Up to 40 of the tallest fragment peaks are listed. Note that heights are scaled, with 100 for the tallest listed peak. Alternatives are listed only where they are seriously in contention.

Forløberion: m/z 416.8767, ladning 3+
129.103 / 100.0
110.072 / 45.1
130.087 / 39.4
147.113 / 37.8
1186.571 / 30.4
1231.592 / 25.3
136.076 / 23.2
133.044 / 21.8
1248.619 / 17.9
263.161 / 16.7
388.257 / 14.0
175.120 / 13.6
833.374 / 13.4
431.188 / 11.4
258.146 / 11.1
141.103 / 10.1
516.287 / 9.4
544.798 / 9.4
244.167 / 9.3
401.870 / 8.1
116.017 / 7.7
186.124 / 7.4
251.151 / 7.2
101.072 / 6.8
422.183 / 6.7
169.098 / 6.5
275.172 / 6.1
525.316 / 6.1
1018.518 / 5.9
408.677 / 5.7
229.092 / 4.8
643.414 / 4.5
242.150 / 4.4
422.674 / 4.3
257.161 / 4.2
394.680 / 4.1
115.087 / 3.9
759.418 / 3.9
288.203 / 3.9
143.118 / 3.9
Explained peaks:
147.11  y1 +K
275.17  y2 +Q
388.26  y3 +L
525.32  y4 +H
263.16  y4(2+)
759.42  y6 +AY
516.29  y8(2+) +SK[+57.0215]
544.80  y9(2+) +G
431.19  b7(2+)
129.10  y1-18
130.09  y1-17
257.16  y2-18
258.15  y2-17
422.18  b7-18(2+)
422.67  b7-17(2+)
133.04  a1
1248.62  parent
242.15  LQ internal
251.15  HL internal
101.07  Q immonium
110.07  H immonium
136.08  Y immonium
Suggested sequence: C[+57.0215]GSK[+57.0215]AYHLQK
Confidence: 70%

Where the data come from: Sample source (organism): Mus musculus. The protease used was trypsin. Data acquired on Q Exactive HF. Note that fragments of known charge are reported as if singly charged.